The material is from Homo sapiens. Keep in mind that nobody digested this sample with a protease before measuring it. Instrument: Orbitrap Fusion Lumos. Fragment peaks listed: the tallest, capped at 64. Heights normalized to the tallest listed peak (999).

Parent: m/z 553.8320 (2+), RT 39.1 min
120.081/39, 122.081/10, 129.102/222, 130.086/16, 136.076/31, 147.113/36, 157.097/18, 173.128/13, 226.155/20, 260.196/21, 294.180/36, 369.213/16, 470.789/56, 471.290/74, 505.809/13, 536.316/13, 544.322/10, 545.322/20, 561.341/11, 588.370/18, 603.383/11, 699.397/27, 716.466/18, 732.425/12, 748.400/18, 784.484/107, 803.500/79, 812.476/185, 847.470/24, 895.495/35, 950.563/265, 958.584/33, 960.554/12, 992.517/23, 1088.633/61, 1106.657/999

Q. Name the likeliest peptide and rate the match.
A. {"GVFSKQTVLK": "almost certain"}

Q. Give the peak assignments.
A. 120.081 is immonium F | 129.102 is a(2) | 130.086 is y(1)-NH3 | 147.113 is y(1) | 157.097 is b(2) | 260.196 is y(2) | 545.322 is precursor-NH3++ | 588.370 is y(5) | 716.466 is y(6) | 748.400 is b(7) | 803.500 is y(7) | 847.470 is b(8) | 950.563 is y(8) | 960.554 is b(9) | 1106.657 is precursor

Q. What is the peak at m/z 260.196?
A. The annotation at m/z 260.196 is y(2), which stands for the last 2 residues (LK), charge 1+.

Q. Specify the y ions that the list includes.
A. y1, y2, y5, y6, y7 and y8.